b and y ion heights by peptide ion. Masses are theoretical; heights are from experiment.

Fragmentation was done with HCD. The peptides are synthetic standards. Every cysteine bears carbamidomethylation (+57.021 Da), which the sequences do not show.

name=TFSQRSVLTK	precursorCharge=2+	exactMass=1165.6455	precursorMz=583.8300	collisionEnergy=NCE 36
Mass | Rel. Int. (%) | label
----- | ----- | -----
147.11 | 58 | y1
248.16 | 71 | y2
249.12 | 23 | b2
354.18 | 3 | b6++
361.24 | 12 | y3
403.71 | 2 | b7++
459.77 | 6 | y8++
460.25 | 3 | b8++
533.31 | 12 | y9++
547.34 | 3 | y5
620.32 | 9 | b5
703.45 | 9 | y6
707.35 | 19 | b6
806.42 | 60 | b7
831.50 | 7 | y7
918.54 | 71 | y8
919.50 | 100 | b8
1020.55 | 19 | b9
1065.61 | 7 | y9

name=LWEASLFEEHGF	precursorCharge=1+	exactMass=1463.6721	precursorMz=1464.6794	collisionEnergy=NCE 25
Mass | Rel. Int. (%) | label
----- | ----- | -----
360.17 | 35 | y3
489.21 | 26 | y4
618.25 | 28 | y5
765.32 | 55 | y6
847.43 | 22 | b7
965.44 | 22 | y8
976.48 | 25 | b8
1036.47 | 30 | y9
1105.52 | 22 | b9
1242.58 | 100 | b10
1299.60 | 57 | b11

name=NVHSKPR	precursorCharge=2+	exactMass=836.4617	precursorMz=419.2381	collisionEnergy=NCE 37
Mass | Rel. Int. (%) | label
----- | ----- | -----
175.12 | 16 | y1
214.12 | 3 | b2
272.17 | 24 | y2
312.68 | 53 | y5++
351.18 | 5 | b3
362.22 | 3 | y6++
400.27 | 18 | y3
487.30 | 100 | y4
624.36 | 67 | y5

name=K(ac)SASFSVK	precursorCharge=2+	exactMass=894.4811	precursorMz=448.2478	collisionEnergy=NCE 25
Mass | Rel. Int. (%) | label
----- | ----- | -----
147.11 | 20 | y1
246.18 | 7 | y2
258.14 | 31 | b2
329.18 | 11 | b3
333.21 | 10 | y3
416.21 | 3 | b4
480.28 | 8 | y4
563.28 | 2 | b5
567.31 | 25 | y5
638.35 | 99 | y6
650.31 | 3 | b6
725.38 | 100 | y7
749.38 | 2 | b7

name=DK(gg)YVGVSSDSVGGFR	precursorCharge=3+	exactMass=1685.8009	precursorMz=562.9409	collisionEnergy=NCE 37
Mass | Rel. Int. (%) | label
----- | ----- | -----
175.12 | 14 | y1
322.19 | 2 | y2
358.17 | 7 | b2
379.21 | 10 | y3
432.22 | 1 | b7++
436.23 | 100 | y4
521.24 | 13 | b3
535.30 | 27 | y5
620.30 | 9 | b4
622.33 | 43 | y6
677.33 | 19 | b5
737.36 | 22 | y7
776.39 | 9 | b6
824.39 | 16 | y8
863.43 | 2 | b7
911.42 | 17 | y9
1067.51 | 2 | y11

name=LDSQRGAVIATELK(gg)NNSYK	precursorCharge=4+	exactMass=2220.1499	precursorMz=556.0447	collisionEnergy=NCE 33
Mass | Rel. Int. (%) | label
----- | ----- | -----
147.11 | 51 | y1
199.11 | 17 | y3++
229.12 | 33 | b2
310.18 | 26 | y2
397.21 | 22 | y3
414.22 | 25 | b8++
490.76 | 21 | y7++
511.25 | 28 | y4
556.81 | 41 | b11++
600.31 | 15 | b5
605.81 | 12 | y9++
625.29 | 86 | y5
665.02 | 11 | y17+++
703.36 | 25 | y18+++
728.37 | 26 | b7
827.44 | 100 | b8
867.43 | 80 | y6
940.52 | 17 | b9
980.52 | 61 | y7
1109.56 | 36 | y8
1210.61 | 30 | y9
1241.65 | 12 | b12
1281.64 | 17 | y10

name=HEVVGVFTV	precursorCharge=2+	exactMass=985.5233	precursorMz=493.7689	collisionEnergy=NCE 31
Mass | Rel. Int. (%) | label
----- | ----- | -----
110.07 | 20 | imm H
118.09 | 19 | y1
219.13 | 57 | y2
267.11 | 32 | b2
311.17 | 1 | b6++
366.18 | 21 | b3
435.23 | 7 | b8++
465.25 | 15 | b4
522.27 | 53 | b5
621.34 | 100 | b6
768.40 | 41 | b7
869.45 | 4 | b8

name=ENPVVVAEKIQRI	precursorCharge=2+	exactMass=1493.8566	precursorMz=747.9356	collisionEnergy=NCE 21
Mass | Rel. Int. (%) | label
----- | ----- | -----
244.09 | 11 | b2
341.15 | 2 | b3
440.21 | 24 | b4
539.28 | 36 | b5
626.39 | 100 | y11++
638.35 | 43 | b6
682.39 | 32 | b12++
857.52 | 66 | y7
956.59 | 65 | y8
1055.66 | 39 | y9
1154.73 | 3 | y10
1251.78 | 20 | y11

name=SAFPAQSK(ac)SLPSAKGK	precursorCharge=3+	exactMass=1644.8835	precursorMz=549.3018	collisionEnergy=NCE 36
Mass | Rel. Int. (%) | label
----- | ----- | -----
147.11 | 11 | y1
159.08 | 24 | b2
204.13 | 22 | y2
294.18 | 16 | y6++
306.14 | 7 | b3
332.23 | 16 | y3
403.27 | 6 | y4
490.30 | 10 | y5
522.81 | 2 | y10++
586.84 | 4 | y11++
587.35 | 100 | y6
622.35 | 10 | y12++
670.88 | 44 | y13++
700.44 | 9 | y7
744.41 | 3 | y14++
787.47 | 25 | y8
957.57 | 3 | y9
1044.60 | 24 | y10
1172.66 | 4 | y11
1243.70 | 6 | y12